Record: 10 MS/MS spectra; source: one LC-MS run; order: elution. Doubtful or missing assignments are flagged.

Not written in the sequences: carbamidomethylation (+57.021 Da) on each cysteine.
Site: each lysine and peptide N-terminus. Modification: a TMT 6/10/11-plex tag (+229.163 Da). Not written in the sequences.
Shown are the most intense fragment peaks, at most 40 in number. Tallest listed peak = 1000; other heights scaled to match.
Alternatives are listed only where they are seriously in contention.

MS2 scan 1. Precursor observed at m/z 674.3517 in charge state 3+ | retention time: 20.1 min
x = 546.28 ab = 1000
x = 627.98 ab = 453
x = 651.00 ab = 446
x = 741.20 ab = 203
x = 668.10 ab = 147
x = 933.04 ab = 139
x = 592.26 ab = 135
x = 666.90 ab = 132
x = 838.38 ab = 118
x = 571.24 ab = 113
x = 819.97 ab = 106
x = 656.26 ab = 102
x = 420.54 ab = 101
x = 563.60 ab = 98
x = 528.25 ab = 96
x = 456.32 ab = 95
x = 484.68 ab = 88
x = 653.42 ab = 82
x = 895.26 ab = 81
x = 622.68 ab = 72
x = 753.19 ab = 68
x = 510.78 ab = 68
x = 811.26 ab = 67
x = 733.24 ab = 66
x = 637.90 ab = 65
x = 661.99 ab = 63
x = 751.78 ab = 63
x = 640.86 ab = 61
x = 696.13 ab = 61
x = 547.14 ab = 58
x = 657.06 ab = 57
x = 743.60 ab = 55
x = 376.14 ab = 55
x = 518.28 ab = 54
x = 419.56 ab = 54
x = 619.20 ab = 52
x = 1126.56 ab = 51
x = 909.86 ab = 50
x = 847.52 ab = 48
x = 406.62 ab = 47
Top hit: RGPNGEAGSAGPP(+15.99)GP(+15.99)P(+15.99)GLR
ID confidence: 75%
Also possible: anything else - 25%
Neutral mass: 2020.033 Da
Marked peaks: 571.24 y5; 627.98 y6; 838.38 y8; 419.56 y8²⁺; 895.26 y9; 656.26 y14²⁺; 420.54 b6²⁺; 456.32 b7²⁺; 484.68 b8²⁺; 528.25 b9²⁺; 1126.56 b10; 563.60 b10²⁺; 592.26 b11²⁺; 640.86 b12²⁺; 518.28 y11-H2O²⁺; 741.20 y7 or y16²⁺

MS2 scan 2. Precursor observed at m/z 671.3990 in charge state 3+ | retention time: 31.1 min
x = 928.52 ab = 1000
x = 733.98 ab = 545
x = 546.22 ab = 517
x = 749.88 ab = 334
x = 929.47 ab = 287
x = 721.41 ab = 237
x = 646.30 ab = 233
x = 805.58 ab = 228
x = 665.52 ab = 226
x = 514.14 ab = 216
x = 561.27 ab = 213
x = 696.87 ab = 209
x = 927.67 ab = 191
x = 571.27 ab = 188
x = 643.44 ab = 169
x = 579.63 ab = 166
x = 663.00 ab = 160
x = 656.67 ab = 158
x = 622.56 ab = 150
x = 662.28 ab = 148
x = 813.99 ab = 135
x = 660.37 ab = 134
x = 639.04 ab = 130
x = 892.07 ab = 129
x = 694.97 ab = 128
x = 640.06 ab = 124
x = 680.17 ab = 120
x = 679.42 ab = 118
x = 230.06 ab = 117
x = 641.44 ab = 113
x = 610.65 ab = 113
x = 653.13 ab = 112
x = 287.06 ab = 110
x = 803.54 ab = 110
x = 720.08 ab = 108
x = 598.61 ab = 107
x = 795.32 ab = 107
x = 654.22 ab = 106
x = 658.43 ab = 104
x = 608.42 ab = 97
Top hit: GVQGP(+15.99)P(+15.99)GPTGKP(+15.99)GK
ID confidence: 70%
Also possible: anything else - 30%
Neutral mass: 2011.175 Da
Marked peaks: 546.22 y3; 579.63 y7²⁺; 608.42 y8²⁺; 721.41 y10²⁺; 749.88 y11²⁺; 813.99 y12²⁺; 287.06 b1; 514.14 b3; 571.27 b4; 733.98 b11²⁺

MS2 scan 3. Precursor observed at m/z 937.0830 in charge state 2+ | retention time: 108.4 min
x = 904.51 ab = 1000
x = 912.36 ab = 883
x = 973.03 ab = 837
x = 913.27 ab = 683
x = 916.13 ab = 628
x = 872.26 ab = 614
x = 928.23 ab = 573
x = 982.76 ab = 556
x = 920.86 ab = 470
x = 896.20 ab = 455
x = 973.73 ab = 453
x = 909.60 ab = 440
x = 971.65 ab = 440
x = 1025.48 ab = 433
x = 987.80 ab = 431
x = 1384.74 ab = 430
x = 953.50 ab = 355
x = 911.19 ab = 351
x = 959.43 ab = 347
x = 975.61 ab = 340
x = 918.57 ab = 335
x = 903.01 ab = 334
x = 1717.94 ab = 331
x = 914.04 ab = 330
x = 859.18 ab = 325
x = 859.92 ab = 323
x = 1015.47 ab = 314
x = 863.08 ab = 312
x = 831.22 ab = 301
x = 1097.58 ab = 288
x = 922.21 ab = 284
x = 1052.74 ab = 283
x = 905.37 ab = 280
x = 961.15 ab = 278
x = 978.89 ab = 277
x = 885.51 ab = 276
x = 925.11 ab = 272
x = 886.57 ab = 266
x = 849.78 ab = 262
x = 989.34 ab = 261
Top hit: unknown
Neutral mass: 1872.151 Da

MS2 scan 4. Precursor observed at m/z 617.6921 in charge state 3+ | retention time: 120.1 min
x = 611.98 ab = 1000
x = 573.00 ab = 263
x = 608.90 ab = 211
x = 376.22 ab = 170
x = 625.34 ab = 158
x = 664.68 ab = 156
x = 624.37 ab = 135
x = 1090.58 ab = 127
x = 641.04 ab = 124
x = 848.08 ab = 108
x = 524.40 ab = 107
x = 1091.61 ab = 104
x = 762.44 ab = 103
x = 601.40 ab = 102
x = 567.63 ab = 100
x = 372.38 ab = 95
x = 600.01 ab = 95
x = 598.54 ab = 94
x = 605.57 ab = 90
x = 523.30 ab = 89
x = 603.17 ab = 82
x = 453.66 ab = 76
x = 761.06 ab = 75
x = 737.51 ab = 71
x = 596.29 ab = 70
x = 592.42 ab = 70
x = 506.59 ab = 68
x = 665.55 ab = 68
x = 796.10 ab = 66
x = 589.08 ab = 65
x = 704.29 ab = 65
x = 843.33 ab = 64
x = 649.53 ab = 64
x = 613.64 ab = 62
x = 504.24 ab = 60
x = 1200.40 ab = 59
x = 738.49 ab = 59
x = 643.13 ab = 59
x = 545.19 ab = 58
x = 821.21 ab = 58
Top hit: GLTFQEAIHTFK as its M+1 isotope
ID confidence: 55%
Also possible: anything else - 45%
Neutral mass: 1850.054 Da (M+1 peak)
Marked peaks: 376.22 y1; 523.30 y2; 624.37 y3; 545.19 b8²⁺; 664.68 b10²⁺; 372.38 a2 or y4-H2O²⁺

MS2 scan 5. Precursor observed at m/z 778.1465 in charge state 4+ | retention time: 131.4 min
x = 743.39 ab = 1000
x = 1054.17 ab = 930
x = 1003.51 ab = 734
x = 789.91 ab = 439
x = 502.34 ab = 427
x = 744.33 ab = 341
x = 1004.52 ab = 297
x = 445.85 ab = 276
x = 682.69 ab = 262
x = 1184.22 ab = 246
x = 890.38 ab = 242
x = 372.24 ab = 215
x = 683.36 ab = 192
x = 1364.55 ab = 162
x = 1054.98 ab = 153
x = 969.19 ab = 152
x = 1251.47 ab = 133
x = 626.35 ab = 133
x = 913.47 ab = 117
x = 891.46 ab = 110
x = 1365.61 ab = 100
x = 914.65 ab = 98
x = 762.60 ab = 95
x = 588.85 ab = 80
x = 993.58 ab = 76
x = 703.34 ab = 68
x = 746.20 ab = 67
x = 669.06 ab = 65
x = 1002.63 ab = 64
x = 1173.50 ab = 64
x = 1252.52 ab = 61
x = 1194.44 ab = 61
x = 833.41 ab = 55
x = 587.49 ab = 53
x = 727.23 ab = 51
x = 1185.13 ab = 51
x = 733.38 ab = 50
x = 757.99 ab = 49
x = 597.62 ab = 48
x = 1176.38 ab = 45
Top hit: GFTGLQGLP(+15.99)GPP(+15.99)GP(+15.99)NGEQGSAGIP(+15.99)GPFGPR
ID confidence: 15%
Also possible: GFTGLQGLP(+15.99)GP(+15.99)P(+15.99)GPNGEQGSAGIP(+15.99)GPFGPR - 15%; anything else - 70%
Localization is not certain.
Neutral mass: 3108.557 Da
Marked peaks for the leading candidate: 743.39 y7; 372.24 y7²⁺; 913.47 y9; 969.19 y20²⁺; 1054.17 y22²⁺; 833.41 b6; 890.38 b7; 445.85 b7²⁺; 1003.51 b8; 502.34 b8²⁺; 1173.50 b10; 587.49 b10²⁺; 1184.22 b23²⁺; 744.33 y7 13C; 891.46 b7 13C; 1004.52 b8 13C

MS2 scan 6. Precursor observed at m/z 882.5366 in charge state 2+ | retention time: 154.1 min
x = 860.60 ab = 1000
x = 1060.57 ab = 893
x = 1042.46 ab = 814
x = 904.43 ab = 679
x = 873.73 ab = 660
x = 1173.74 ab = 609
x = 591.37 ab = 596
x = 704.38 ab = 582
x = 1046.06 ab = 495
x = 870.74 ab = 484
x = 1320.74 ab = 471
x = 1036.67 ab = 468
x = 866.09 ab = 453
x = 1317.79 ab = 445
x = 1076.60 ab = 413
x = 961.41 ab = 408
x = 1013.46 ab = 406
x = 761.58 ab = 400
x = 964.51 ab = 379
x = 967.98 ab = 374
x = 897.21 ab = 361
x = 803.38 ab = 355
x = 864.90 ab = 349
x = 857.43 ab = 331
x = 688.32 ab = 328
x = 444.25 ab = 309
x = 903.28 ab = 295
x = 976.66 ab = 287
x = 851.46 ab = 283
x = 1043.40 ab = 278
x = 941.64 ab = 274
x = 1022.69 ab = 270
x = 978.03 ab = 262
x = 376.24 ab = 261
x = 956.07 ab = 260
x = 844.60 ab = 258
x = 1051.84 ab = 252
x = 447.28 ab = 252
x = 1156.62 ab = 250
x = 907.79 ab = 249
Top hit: TLFLGVTN(+0.98)LQAK
ID confidence: 95%
Precursor error: -0.7 ppm
Neutral mass: 1763.059 Da
Marked peaks: 376.24 y1; 447.28 y2; 688.32 y4; 803.38 y5; 904.43 y6; 1060.57 y8; 1173.74 y9; 1320.74 y10; 444.25 b2; 591.37 b3; 704.38 b4; 761.58 b5; 860.60 b6; 961.41 b7; 1076.60 b8; 1317.79 b10; 1156.62 y9-NH3; 873.73 p-H2O²⁺

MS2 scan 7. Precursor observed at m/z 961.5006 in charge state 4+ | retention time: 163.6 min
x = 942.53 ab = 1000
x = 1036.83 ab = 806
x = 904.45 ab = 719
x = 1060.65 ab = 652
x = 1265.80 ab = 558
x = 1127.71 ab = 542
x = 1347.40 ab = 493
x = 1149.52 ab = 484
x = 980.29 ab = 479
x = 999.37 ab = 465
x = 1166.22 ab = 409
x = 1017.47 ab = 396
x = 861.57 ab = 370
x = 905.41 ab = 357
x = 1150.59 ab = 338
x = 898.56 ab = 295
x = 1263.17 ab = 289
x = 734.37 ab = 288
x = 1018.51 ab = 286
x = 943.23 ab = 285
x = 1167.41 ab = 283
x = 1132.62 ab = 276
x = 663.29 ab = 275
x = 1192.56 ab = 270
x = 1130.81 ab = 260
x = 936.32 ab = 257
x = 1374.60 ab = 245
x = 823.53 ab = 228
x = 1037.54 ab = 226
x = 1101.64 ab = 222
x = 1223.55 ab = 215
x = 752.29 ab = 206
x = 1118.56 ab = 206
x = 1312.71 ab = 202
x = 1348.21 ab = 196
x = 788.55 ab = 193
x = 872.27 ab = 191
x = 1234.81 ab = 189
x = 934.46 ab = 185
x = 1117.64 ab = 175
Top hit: LWSGYSLLYFEGQEKAHNQDLGLAGSCLAR as its M+1 isotope
ID confidence: 98%
Neutral mass: 3841.973 Da (M+1 peak)
Marked peaks: 663.29 y6; 734.37 y7; 904.45 y9; 1017.47 y10; 1132.62 y11; 1374.60 y13; 1127.71 y19²⁺; 752.29 y19³⁺; 1192.56 y20²⁺; 1265.80 y21²⁺; 1347.40 y22²⁺; 936.32 y23³⁺; 1149.52 b8; 1312.71 b9; 1130.81 b15²⁺; 1166.22 b16²⁺; 1234.81 b17²⁺; 861.57 b18³⁺; 942.53 b20³⁺; 980.29 b21³⁺; 999.37 b22³⁺; 1060.65 b24³⁺; 1223.55 b29³⁺; 823.53 b17³⁺ or b12²⁺; 905.41 y9 13C; 1150.59 b8 13C

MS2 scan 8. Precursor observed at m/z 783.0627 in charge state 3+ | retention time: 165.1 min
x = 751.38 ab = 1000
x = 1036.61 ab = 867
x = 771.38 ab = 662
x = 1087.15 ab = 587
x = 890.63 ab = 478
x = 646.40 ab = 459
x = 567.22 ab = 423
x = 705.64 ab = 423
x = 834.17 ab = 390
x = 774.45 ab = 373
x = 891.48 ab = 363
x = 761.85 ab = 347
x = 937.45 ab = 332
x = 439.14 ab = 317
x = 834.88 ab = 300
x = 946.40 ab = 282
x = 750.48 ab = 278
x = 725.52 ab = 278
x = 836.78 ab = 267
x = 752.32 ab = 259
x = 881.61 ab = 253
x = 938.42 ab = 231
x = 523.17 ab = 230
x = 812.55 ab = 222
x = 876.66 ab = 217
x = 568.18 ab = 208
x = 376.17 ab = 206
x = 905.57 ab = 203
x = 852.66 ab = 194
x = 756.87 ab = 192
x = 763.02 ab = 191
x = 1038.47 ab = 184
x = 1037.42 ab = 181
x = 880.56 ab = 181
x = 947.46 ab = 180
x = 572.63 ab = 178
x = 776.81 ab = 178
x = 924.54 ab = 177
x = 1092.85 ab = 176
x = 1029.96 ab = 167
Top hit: SLQWMAGGTFTGEALQYTR as its M+1 isotope
ID confidence: 55%
Also possible: SLQ(+0.98)WMAGGTFTGEALQYTR - 30%; anything else - 15%
Deamidation and a 13C precursor both add about 1 Da.
Neutral mass: 2346.166 Da (M+1 peak)
Marked peaks for the leading candidate: 439.14 y3; 567.22 y4; 751.38 y6; 376.17 y6²⁺; 937.45 y8; 1038.47 y9; 946.40 b6; 705.64 b11²⁺; 834.17 b14²⁺; 890.63 b15²⁺; 881.61 b15-H2O²⁺; 776.81 p-H2O³⁺; 568.18 y4 13C; 752.32 y6 13C; 938.42 y8 13C; 947.46 b6 13C

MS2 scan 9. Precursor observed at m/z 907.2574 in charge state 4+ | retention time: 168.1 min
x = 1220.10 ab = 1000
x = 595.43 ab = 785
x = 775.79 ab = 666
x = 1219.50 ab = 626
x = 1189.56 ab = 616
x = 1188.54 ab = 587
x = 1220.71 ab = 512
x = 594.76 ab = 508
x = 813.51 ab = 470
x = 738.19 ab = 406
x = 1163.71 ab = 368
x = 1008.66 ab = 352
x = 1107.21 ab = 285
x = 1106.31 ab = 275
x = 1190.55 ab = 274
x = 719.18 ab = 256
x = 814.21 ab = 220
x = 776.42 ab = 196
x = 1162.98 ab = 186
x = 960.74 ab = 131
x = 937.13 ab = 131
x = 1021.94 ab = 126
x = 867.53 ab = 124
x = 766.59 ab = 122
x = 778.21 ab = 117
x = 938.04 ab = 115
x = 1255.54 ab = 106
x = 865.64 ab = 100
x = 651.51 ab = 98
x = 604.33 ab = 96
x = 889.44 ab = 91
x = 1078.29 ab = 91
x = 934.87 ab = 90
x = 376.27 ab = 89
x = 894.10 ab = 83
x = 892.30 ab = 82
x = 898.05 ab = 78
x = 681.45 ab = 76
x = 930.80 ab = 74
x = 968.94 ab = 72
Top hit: LIQQP(+15.99)QNASMFVNRPALGILPPENFVEK as its M+1 isotope
ID confidence: 30%
Also possible: LIQQPQNASM(+15.99)FVNRPALGILPPENFVEK as its M+1 isotope - 20%; LIQQPQNASMFVNRP(+15.99)ALGILPPENFVEK as its M+1 isotope - 10%; LIQQPQNASM(+15.99)FVN(+0.98)RPALGILPPENFVEK - 5%; anything else - 35%
Neutral mass: 3625.000 Da (M+1 peak)
Marked peaks for the leading candidate: 376.27 y1; 604.33 y3; 865.64 y5; 1188.54 y8; 594.76 y8²⁺; 651.51 y9²⁺; 937.13 b14²⁺; 1106.31 b18²⁺; 1162.98 b19²⁺; 1219.50 b20²⁺

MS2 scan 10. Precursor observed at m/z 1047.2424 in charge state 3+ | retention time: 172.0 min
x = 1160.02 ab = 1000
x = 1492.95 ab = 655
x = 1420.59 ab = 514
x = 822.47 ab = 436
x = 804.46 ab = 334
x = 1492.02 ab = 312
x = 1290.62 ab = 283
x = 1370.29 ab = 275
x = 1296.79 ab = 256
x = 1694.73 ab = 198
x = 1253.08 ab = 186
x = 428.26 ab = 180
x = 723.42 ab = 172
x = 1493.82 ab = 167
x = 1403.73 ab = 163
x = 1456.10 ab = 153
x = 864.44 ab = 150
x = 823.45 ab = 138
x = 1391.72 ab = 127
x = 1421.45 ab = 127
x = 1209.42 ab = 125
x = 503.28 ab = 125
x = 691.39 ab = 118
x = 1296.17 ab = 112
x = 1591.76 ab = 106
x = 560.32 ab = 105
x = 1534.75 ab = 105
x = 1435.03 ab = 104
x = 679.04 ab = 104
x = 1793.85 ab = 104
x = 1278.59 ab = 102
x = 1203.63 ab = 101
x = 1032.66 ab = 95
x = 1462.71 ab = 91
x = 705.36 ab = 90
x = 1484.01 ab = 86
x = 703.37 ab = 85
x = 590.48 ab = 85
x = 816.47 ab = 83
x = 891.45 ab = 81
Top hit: ATFSSVPLAASISAVSLEVAQPGPSN(+0.98)RPR
ID confidence: 75%
Also possible: anything else - 25%
Neutral mass: 3138.705 Da
Marked peaks: 428.26 y3; 590.48 y11²⁺; 804.46 y15²⁺; 560.32 y16³⁺; 1160.02 y23²⁺; 1209.42 y24²⁺; 1253.08 y25²⁺; 1296.17 y26²⁺; 1420.59 y28²⁺; 723.42 b5; 822.47 b6; 1032.66 b8; 816.47 b15²⁺; 1435.03 b27²⁺; 1403.73 y13-H2O; 705.36 b5-H2O; 891.45 a7; 864.44 y8-NH3 or y26³⁺; 1290.62 y12-H2O or b25-H2O²⁺; 823.45 b6 13C

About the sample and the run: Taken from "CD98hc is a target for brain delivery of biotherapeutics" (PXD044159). The specimen is from Homo sapiens. Brain capillaries lysed in DDM buffer, sonicated, reduced/alkylated, TCA-precipitated, LysC/trypsin digested, TMT 10-plex labelled, pooled, high-pH reversed-phase fractionated into 8 fractions; LC-MS2/MS3 on Orbitrap Fusion. The peptides result from digestion with trypsin. Which instrument and fragmentation? Orbitrap Fusion and CID. MS2 resolution: low (0.5 m/z tolerance).